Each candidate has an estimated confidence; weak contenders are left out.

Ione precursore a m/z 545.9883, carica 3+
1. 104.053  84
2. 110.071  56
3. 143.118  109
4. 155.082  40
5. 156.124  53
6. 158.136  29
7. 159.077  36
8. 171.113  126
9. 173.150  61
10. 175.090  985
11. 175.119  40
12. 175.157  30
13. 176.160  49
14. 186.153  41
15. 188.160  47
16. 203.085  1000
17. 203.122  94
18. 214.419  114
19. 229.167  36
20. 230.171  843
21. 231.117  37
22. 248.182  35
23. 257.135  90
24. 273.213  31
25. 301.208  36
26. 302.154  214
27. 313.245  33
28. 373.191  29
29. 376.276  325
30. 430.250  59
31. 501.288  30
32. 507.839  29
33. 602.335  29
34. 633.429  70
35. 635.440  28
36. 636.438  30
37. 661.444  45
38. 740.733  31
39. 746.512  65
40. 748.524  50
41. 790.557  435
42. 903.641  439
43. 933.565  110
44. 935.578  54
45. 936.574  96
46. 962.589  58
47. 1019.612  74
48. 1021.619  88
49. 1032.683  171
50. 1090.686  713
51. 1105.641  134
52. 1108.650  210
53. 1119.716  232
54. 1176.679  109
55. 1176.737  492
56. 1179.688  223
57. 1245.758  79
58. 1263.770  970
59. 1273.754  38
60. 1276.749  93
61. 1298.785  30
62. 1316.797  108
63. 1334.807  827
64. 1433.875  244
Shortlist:
1) AMVASGSELGK(+229.16)K(+229.16): 99%
Modifications: a TMT 6/10/11-plex tag on K11 and a TMT 6/10/11-plex tag on K12; Molecular formula: C65[13C]8H128N16[15N]2O21S; Calculated mass: 1634.9431 Da; Matched intensity: 71%; Backbone bonds with an ion: 9 of 11; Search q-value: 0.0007
Annotated peaks:
1. 104.053  84 = immonium M
2. 110.071  56 = unknown
3. 143.118  109 = int(VA-28)
4. 155.082  40 = unknown
5. 156.124  53 = unknown
6. 158.136  29 = unknown
7. 159.077  36 = int(AS)
8. 171.113  126 = int(VA)
9. 173.150  61 = unknown
10. 175.090  985 = a2
11. 175.119  40 = unknown
12. 175.157  30 = unknown
13. 176.160  49 = unknown
14. 186.153  41 = unknown
15. 188.160  47 = unknown
16. 203.085  1000 = b2
17. 203.122  94 = int(MV-28)
18. 214.419  114 = unknown
19. 229.167  36 = unknown
20. 230.171  843 = tag ion
21. 231.117  37 = int(MV)
22. 248.182  35 = unknown
23. 257.135  90 = unknown
24. 273.213  31 = unknown
25. 301.208  36 = unknown
26. 302.154  214 = b3
27. 313.245  33 = unknown
28. 373.191  29 = b4
29. 376.276  325 = y1
30. 430.250  59 = unknown
31. 501.288  30 = unknown
32. 507.839  29 = y5-18^2
33. 602.335  29 = unknown
34. 633.429  70 = unknown
35. 635.440  28 = unknown
36. 636.438  30 = unknown
37. 661.444  45 = unknown
38. 740.733  31 = unknown
39. 746.512  65 = unknown
40. 748.524  50 = unknown
41. 790.557  435 = y3
42. 903.641  439 = y4
43. 933.565  110 = unknown
44. 935.578  54 = unknown
45. 936.574  96 = unknown
46. 962.589  58 = unknown
47. 1019.612  74 = unknown
48. 1021.619  88 = unknown
49. 1032.683  171 = y5
50. 1090.686  713 = unknown
51. 1105.641  134 = unknown
52. 1108.650  210 = unknown
53. 1119.716  232 = y6
54. 1176.679  109 = unknown
55. 1176.737  492 = y7
56. 1179.688  223 = unknown
57. 1245.758  79 = y8-18
58. 1263.770  970 = y8
59. 1273.754  38 = unknown
60. 1276.749  93 = unknown
61. 1298.785  30 = unknown
62. 1316.797  108 = y9-18
63. 1334.807  827 = y9
64. 1433.875  244 = y10

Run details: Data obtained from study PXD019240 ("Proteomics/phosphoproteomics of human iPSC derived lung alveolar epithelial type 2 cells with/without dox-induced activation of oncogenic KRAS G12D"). Biological source: Homo sapiens. Cleavage enzyme: trypsin. Recorded on Q Exactive HF-X. Processing: isotope clusters collapsed and converted to charge 1; other peaks left as measured.